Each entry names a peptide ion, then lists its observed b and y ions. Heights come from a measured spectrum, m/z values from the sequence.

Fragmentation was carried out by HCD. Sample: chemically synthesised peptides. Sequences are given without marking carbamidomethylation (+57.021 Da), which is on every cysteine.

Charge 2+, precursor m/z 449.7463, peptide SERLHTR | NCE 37
(175.119 999)[y1+] (526.310 160)[y4+] (413.226 140)[y3+] (341.709 110)[y5++] (373.183 100)[b3+]
(217.082 90)[b2+] (623.326 80)[b5+] (276.167 70)[y2+] (312.167 40)[b5++] (362.690 30)[b6++]
(486.267 30)[b4+] (724.374 20)[b6+]

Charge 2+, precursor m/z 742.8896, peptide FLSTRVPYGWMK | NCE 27
(1207.626 999)[b10+] (278.153 761)[y2+] (1338.666 761)[b11+] (147.113 714)[y1+] (1021.547 523)[b9+]
(781.370 476)[y6+] (1224.619 476)[y10+] (704.409 428)[b6+] (604.317 285)[b10++] (612.813 285)[y10++]
(669.355 285)[y11++] (964.525 285)[b8+] (669.837 238)[b11++] (261.160 190)[b2+] (521.254 190)[y4+]
(605.341 190)[b5+] (464.233 95)[y3+] (880.439 95)[y7+] (1137.587 95)[y9+]

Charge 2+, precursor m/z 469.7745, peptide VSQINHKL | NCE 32
(839.473 999)[y7+] (420.240 949)[y7++] (624.383 629)[y5+] (511.299 500)[y4+] (397.256 440)[y3+]
(187.108 390)[b2+] (752.441 300)[y6+] (260.197 290)[y2+] (376.724 140)[y6++] (315.166 90)[b3+]
(132.102 80)[y1+] (256.153 30)[y4++]

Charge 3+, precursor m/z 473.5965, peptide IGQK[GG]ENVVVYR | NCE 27
(536.319 999)[y4+] (437.251 689)[y3+] (784.395 210)[b6+] (338.182 200)[y2+] (883.463 170)[b7+]
(635.388 120)[y5+] (442.235 90)[b7++] (175.119 80)[y1+] (392.701 80)[b6++] (670.352 80)[b5+]
(749.430 80)[y6+] (653.349 60)[y10++] (171.113 40)[b2+] (268.663 40)[y4++] (541.309 40)[b4+]
(299.171 30)[b3+] (878.473 30)[y7+] (560.809 20)[y8++]

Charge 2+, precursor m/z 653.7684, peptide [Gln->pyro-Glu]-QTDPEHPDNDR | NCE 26
(490.215 999)[y8++] (616.269 939)[y5+] (691.268 420)[b6+] (377.167 230)[y6++] (175.119 130)[y1+]
(753.327 130)[y6+] (404.189 110)[y3+] (1132.418 70)[b10+] (903.348 50)[b8+] (425.167 40)[b4+]
(547.729 40)[y9++] (554.209 30)[b5+] (519.216 20)[y4+] (882.370 20)[y7+] (290.146 10)[y2+]
(979.423 10)[y8+]

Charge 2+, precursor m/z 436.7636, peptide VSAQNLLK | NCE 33
(773.452 999)[y7+] (686.420 470)[y6+] (187.108 170)[b2+] (487.324 140)[y4+] (615.382 140)[y5+]
(147.113 120)[y1+] (260.197 100)[y2+] (373.281 80)[y3+] (386.203 10)[b4+] (500.246 10)[b5+]

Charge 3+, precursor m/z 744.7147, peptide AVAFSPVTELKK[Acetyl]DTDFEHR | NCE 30
(1031.516 999)[y17++] (878.947 829)[y14++] (922.463 729)[y15++] (171.113 609)[b2+] (995.997 450)[y16++]
(242.150 390)[b3+] (780.886 260)[y12++] (1089.496 260)[y8+] (588.289 220)[y4+] (919.390 170)[y7+]
(804.363 160)[y6+] (175.119 150)[y1+] (1217.591 140)[y9+] (312.178 130)[y2+] (830.420 110)[y13++]
(1330.675 110)[y10+] (609.299 80)[y9++] (730.362 80)[y11++] (665.841 60)[y10++] (441.220 30)[y3+]
(703.316 30)[y5+]

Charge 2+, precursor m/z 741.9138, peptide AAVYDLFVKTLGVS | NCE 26
(242.150 999)[b3+] (850.503 809)[y8+] (604.366 779)[y6+] (703.435 629)[y7+] (1278.709 509)[b12+]
(1078.614 390)[y10+] (1241.678 390)[y11+] (633.324 380)[b6+] (780.393 330)[b7+] (879.461 310)[b8+]
(963.587 300)[y9+] (143.081 290)[b2+] (520.240 290)[b5+] (205.118 220)[y2+] (1108.604 180)[b10+]
(405.213 170)[b4+] (639.858 150)[b12++] (262.140 140)[y3+] (106.050 110)[y1+] (476.271 100)[y5+]
(554.805 100)[b10++] (1221.688 100)[b11+] (375.224 80)[y4+] (689.392 50)[b13++] (621.342 40)[y11++]
(1007.556 40)[b9+] (670.877 30)[y12++] (706.395 30)[y13++] (1340.746 30)[y12+] (504.282 20)[b9++]

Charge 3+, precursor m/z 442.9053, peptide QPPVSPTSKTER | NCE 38
(905.469 999)[y8+] (818.437 938)[y7+] (620.336 836)[y5+] (721.384 652)[y6+] (405.209 601)[y3+]
(409.722 571)[y7++] (453.238 500)[y8++] (175.119 428)[y1+] (533.304 306)[y4+] (1004.537 194)[y9+]
(361.196 133)[y6++] (551.299 122)[y10++] (304.162 92)[y2+] (310.672 92)[y5++] (502.772 61)[y9++]
(267.156 41)[y4++] (226.119 20)[b2+]

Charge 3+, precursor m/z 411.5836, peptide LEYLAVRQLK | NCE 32
(714.462 999)[y6+] (827.546 440)[y7+] (495.808 280)[y8++] (643.425 280)[y5+] (414.277 270)[y7++]
(147.113 190)[y1+] (544.357 160)[y4+] (243.134 150)[b2+] (357.735 140)[y6++] (560.330 140)[y9++]
(260.197 40)[y2+] (406.197 30)[b3+] (973.547 30)[b8+] (388.255 20)[y3+] (990.609 20)[y8+]
(322.216 10)[y5++]